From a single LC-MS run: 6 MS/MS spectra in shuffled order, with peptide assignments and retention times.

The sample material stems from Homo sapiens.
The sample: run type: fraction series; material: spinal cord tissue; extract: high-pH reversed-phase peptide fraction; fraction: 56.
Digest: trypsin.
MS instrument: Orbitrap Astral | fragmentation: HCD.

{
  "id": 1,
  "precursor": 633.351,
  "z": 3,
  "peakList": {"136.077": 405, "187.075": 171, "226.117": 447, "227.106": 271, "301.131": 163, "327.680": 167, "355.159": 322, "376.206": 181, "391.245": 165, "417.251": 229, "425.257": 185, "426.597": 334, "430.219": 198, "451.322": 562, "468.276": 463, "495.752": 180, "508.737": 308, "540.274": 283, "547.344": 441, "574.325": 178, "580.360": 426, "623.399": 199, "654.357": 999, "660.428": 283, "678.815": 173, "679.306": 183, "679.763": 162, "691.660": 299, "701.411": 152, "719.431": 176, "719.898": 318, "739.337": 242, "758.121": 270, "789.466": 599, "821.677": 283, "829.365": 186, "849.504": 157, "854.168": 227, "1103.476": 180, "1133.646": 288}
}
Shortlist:
#1 (tmtpro)-ELLEMEPETAK(tmtpro) - 99%
Marked peaks:
* 425.257 = y5 2+
* 451.322 = y1
* 547.344 = b2
* 660.428 = b3
* 789.466 = b4
* 849.504 = y5
Recorded at 8.5 min

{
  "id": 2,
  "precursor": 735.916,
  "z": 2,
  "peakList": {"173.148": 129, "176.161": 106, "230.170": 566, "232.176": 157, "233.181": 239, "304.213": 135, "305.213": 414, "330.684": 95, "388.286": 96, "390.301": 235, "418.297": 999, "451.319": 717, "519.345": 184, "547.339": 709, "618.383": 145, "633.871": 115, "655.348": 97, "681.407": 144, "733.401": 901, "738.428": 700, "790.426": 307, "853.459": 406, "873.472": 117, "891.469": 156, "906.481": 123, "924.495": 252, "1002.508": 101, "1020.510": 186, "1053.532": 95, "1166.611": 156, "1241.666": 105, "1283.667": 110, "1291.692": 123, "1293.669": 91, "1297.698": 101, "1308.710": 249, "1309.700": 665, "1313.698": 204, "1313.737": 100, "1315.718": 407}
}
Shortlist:
#1 (tmtpro)-LEADGTEK(tmtpro) - 99%
Marked peaks:
* 305.213 = whole tag
* 390.301 = a1
* 418.297 = b1
* 451.319 = y1
* 519.345 = a2
* 547.339 = b2
* 618.383 = b3
* 681.407 = y3
* 733.401 = b4
* 738.428 = y4
* 790.426 = b5
* 853.459 = y5
* 891.469 = b6
* 906.481 = y6-H2O
* 924.495 = y6
* 1002.508 = b7-H2O
* 1020.510 = b7
* 1053.532 = y7
Recorded at 3.0 min

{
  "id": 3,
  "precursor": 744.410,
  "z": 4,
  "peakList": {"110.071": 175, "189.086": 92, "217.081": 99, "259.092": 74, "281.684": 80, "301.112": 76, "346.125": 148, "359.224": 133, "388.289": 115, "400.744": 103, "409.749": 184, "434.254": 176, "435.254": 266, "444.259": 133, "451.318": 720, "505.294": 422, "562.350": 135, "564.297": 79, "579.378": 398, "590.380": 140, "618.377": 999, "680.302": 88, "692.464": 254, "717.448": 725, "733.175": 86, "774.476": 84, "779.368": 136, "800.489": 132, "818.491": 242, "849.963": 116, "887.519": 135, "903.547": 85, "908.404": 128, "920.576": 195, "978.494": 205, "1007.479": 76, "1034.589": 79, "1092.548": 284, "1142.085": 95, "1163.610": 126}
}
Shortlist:
#1 (tmtpro)-EAIVTSEELGQDLEHVEVLQK(tmtpro) - 99%
Marked peaks:
* 110.071 = imm. H
* 189.086 = int TS
* 217.081 = int SE
* 259.092 = int EE
* 281.684 = y2-NH3 2+
* 301.112 = int GQD
* 346.125 = int SEE
* 434.254 = b1
* 451.318 = y1
* 505.294 = b2
* 562.350 = y2-NH3
* 579.378 = y2
* 590.380 = a3
* 618.377 = b3
* 692.464 = y3
* 717.448 = b4
* 800.489 = b5-H2O
* 818.491 = b5
* 849.963 = y12 2+
* 887.519 = b6-H2O
* 903.547 = y5-NH3
* 920.576 = y5
* 978.494 = b15 2+
* 1092.548 = b17 2+
* 1142.085 = b18 2+
* 1163.610 = b8
Recorded at 13.1 min

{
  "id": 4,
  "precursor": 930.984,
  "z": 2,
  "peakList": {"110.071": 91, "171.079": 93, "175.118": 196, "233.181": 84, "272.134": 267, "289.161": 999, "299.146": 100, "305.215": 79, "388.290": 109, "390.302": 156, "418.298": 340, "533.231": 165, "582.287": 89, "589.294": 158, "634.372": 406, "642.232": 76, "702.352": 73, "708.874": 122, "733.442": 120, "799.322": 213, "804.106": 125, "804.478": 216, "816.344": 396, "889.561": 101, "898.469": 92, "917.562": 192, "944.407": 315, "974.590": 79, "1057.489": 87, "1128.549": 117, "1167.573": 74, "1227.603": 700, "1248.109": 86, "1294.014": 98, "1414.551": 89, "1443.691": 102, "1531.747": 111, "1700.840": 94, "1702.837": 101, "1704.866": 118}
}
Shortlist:
#1 (tmtpro)-LTDVAIGAPGEEDNR - 99%
Marked peaks:
* 175.118 = y1
* 272.134 = y2-NH3
* 289.161 = y2
* 305.215 = whole tag
* 390.302 = a1
* 418.298 = b1
* 533.231 = y4
* 634.372 = b3
* 642.232 = int PGEEDN
* 733.442 = b4
* 799.322 = y7-NH3
* 804.478 = b5
* 816.344 = y7
* 889.561 = a6
* 917.562 = b6
* 944.407 = y9
* 974.590 = b7
* 1057.489 = y10
* 1227.603 = y12
Recorded at 6.9 min

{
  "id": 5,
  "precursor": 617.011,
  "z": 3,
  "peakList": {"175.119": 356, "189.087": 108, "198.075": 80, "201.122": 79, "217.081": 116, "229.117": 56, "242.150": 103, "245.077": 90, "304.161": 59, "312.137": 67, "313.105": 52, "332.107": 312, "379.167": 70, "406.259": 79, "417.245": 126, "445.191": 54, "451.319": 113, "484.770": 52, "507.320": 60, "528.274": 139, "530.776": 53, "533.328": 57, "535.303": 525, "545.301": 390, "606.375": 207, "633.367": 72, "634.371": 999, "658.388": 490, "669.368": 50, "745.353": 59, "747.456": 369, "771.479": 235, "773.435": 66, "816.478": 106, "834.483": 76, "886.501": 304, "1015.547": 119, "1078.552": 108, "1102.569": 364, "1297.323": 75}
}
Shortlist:
#1 (tmtpro)-TEVLSEDLLQIER - 99%
Marked peaks:
* 175.119 = y1
* 189.087 = int SE-CO
* 201.122 = int LS
* 217.081 = int SE
* 229.117 = int EV
* 242.150 = int LQ
* 245.077 = int ED
* 304.161 = y2
* 332.107 = int SED
* 406.259 = b1
* 417.245 = y3
* 445.191 = int LSED
* 528.274 = y4-NH3
* 535.303 = b2
* 545.301 = y4
* 606.375 = a3
* 634.371 = b3
* 658.388 = y5
* 747.456 = b4
* 771.479 = y6
* 816.478 = b5-H2O
* 834.483 = b5
* 886.501 = y7
* 1015.547 = y8
* 1078.552 = b7
* 1102.569 = y9
Recorded at 11.5 min

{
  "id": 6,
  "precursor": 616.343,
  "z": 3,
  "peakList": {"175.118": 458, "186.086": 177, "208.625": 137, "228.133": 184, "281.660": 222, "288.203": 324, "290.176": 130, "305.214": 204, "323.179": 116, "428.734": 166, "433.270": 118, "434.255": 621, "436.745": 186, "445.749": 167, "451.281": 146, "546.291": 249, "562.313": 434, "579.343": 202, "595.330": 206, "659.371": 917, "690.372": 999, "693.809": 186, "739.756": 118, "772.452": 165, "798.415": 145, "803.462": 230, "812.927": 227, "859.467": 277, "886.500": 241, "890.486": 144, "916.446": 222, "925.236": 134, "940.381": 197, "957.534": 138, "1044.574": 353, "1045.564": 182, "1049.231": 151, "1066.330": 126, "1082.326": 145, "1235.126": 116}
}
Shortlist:
#1 (tmtpro)-EQQLSANIIEELR - 99%
Marked peaks:
* 175.118 = y1
* 186.086 = int AN
* 228.133 = int NI
* 288.203 = y2
* 305.214 = whole tag
* 434.255 = b1
* 546.291 = y4
* 562.313 = b2
* 659.371 = y5
* 690.372 = b3
* 772.452 = y6
* 803.462 = b4
* 886.500 = y7
* 890.486 = b5
* 957.534 = y8
* 1044.574 = y9
Recorded at 10.1 min